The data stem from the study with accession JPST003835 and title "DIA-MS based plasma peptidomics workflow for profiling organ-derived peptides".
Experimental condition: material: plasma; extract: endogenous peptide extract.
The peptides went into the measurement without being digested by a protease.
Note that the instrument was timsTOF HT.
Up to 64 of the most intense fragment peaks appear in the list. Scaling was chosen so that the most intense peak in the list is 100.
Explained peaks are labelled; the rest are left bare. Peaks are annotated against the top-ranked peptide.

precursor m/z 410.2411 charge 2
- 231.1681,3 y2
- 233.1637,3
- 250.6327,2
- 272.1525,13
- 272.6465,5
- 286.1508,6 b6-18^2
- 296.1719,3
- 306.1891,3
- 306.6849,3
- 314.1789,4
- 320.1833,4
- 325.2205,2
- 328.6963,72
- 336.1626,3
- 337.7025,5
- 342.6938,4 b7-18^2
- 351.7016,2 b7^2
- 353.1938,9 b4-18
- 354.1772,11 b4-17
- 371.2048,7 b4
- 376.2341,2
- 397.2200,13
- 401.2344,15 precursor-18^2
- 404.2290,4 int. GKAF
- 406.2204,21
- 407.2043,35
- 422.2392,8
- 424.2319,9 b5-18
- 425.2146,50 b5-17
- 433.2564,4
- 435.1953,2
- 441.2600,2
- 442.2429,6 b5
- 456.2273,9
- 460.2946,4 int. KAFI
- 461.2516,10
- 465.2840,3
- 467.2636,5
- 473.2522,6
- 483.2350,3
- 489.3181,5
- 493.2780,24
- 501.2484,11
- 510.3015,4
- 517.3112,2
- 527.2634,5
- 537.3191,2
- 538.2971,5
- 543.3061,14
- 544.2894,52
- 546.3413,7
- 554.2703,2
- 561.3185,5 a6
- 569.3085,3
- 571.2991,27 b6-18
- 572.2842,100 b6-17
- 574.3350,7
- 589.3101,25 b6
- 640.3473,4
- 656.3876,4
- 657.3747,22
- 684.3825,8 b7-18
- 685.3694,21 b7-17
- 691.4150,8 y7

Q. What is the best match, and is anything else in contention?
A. QGGKAFIV (fairly high, 95%)

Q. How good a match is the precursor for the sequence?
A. A theoretical m/z of 410.2398 puts the error at +3.2 ppm.